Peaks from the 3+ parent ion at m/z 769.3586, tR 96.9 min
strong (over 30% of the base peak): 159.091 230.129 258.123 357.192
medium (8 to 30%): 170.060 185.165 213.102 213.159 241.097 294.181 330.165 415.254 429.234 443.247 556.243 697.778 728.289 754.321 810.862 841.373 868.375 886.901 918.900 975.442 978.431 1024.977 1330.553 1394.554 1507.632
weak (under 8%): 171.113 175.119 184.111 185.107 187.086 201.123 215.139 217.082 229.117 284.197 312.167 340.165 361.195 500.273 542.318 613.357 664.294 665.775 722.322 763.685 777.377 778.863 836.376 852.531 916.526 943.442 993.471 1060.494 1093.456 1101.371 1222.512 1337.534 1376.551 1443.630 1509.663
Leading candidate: WAVLTDILGDEDHLGDM(+15.99)DFK, probability 99%
Modified residues: oxidation on M17; Calculated monoisotopic mass: 2305.0573 Da; Error: -1.4 ppm; Explained intensity: 83%; Bonds covered: 16 of 19; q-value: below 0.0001; Protein: Polyribonucleotide nucleotidyltransferase (pnp, A1B5P9); Protein positions: 479-498; Species: Paracoccus denitrificans
Explained peaks: imm. W (159.091) | internal AV (171.113) | internal VL-CO (185.165) | internal DI-CO (201.123) | internal VL (213.159) | internal LT (215.139) | internal TD (217.082) | internal DI (229.117) | a2 (230.129) | b2 (258.123) | internal AVL (284.197) | y2 (294.181) | internal LTD (330.165) | b3 (357.192) | internal VLTD (429.234) | internal LTDI (443.247) | y4 (556.243) | y6-CH4SO (664.294) | y12-CH4SO²⁺ (665.775) | y12²⁺ (697.778) | y13-CH4SO²⁺ (722.322) | y6 (728.289) | y13²⁺ (754.321) | parent-NH3³⁺ (763.685) | y7-CH4SO (777.377) | y14-CH4SO²⁺ (778.863) | y14²⁺ (810.862) | y15-CH4SO²⁺ (836.376) | y7 (841.373) | y15²⁺ (868.375) | y16-CH4SO²⁺ (886.901) | y16²⁺ (918.900) | y17-CH4SO²⁺ (943.442) | y17²⁺ (975.442) | y8 (978.431) | y18²⁺ (1024.977) | y19²⁺ (1060.494) | y9 (1093.456) | y10 (1222.512) | y12-CH4SO (1330.553) | y11 (1337.534) | y12-H2O (1376.551) | y12 (1394.554) | y13-CH4SO (1443.630) | y13 (1507.632)

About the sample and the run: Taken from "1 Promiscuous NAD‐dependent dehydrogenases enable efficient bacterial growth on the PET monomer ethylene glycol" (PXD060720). Taxonomy: Paracoccus denitrificans SD1. Sample conditions: material: cells. Proteins were proteolysed with trypsin. MS/MS on Orbitrap Exploris 480, fragmentation by HCD.